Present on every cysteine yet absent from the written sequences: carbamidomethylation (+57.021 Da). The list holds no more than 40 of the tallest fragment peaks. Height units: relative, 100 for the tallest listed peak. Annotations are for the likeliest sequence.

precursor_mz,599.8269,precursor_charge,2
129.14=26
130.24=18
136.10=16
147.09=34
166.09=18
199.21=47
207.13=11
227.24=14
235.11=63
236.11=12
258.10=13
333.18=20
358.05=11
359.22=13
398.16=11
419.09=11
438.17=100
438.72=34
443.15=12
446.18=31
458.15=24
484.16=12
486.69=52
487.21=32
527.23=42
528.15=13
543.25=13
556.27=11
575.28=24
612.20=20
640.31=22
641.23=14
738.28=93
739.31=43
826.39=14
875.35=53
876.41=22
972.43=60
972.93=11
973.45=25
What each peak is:
129.14 y1-H2O
136.10 imm Y
147.09 y1
199.21 a2
227.24 b2
258.10 y2-H2O
333.18 y3
438.17 y7++
443.15 b4-H2O
446.18 y4
486.69 y8++
543.25 y9++
575.28 y5
738.28 y6
739.31 y6 iso1
875.35 y7
876.41 y7 iso1
972.43 y8
Suggested sequence: IIPHYEIGEK (confidence 99%)
Chemical formula: C56H87N13O16; Mass error: -0.1 ppm; Backbone bonds with an ion: 8 of 9; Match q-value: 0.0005; Neutral mass: 1197.639 Da; Order not shown by the fragments: G8-E9

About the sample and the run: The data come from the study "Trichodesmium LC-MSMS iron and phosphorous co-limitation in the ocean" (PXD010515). The sample originates from Trichodesmium erythraeum IMS101. The sample: strain: IMS101. The digestion used trypsin. Acquisition was done on Orbitrap Fusion. Fragment masses are of low resolution, good to about 0.5 m/z.